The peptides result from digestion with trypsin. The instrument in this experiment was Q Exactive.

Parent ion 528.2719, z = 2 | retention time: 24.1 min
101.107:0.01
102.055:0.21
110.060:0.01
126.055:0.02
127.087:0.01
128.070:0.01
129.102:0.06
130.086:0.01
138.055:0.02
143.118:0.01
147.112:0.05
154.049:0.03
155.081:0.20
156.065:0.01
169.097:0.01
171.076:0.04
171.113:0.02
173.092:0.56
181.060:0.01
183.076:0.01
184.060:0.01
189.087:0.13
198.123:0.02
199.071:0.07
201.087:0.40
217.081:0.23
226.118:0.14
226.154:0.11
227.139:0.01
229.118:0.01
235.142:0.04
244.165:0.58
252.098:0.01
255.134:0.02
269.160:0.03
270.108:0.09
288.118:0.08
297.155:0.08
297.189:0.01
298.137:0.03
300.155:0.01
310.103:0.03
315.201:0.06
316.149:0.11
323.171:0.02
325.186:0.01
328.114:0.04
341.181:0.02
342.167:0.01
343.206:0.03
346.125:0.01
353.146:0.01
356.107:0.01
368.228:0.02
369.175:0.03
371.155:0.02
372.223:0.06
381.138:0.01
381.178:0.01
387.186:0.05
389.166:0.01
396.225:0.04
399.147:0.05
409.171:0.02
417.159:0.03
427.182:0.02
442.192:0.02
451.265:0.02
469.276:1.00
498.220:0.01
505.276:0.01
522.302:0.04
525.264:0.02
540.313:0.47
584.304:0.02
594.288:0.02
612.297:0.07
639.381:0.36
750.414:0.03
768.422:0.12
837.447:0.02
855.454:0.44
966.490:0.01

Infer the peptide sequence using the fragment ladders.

The precursor ion at m/z 528.2719 carries charge 2+, so its neutral mass is 1054.529 Da.

y ions in order from the C-terminus, measured from water plus a proton (19.018):
y1 147.112: +128.094 = K
y2 244.165: +97.053 = P
y3 315.201: +71.036 = A
y4 372.223: +57.022 = G
y5 469.276: +97.053 = P
y6 540.313: +71.037 = A
y7 639.381: +99.068 = V
y8 768.422: +129.041 = E
y9 855.454: +87.032 = S
End of the y ladder to MH+: 200.08 = possibly A + E

The b-ion series, read from the N-terminus, with a start of 1.007 (one proton):
b2 201.087: +200.080 = possibly A + E
b3 288.118: +87.031 = S
b4 417.159: +129.041 = E

So far the sequence reads <200.080>SEVAPGAPK, with masses in place of the unread parts.

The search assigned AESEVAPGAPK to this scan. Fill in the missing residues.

The gap of 200.080 is AE, calculated 200.080.
Peptide mass: 1054.529 Da (calculated).

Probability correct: 99%
Peak annotations:
147.112 y1
244.165 y2
315.201 y3
372.223 y4
469.276 y5
235.142 y5(2+)
540.313 y6
639.381 y7
768.422 y8
855.454 y9
201.087 b2
288.118 b3
417.159 b4
129.102 y1-18
130.086 y1-17
226.154 y2-18
227.139 y2-17
297.189 y3-18
750.414 y8-18
837.447 y9-18
966.490 y10-18
183.076 b2-18
270.108 b3-18
399.147 b4-18
498.220 b5-18
173.092 a2
389.166 a4
127.087 int PG-28
143.118 int VA-28
155.081 int PG
169.097 int AP
171.113 int VA
189.087 int ES-28
199.071 int ES-18
217.081 int ES
226.118 int APG
229.118 int EV
297.155 int APGA
298.137 int SEV-18
300.155 int EVA
316.149 int SEV
323.171 int PGAP
325.186 int VAPG
328.114 int ESE-18
346.125 int ESE
387.186 int SEVA
101.107 immonium K
102.055 immonium E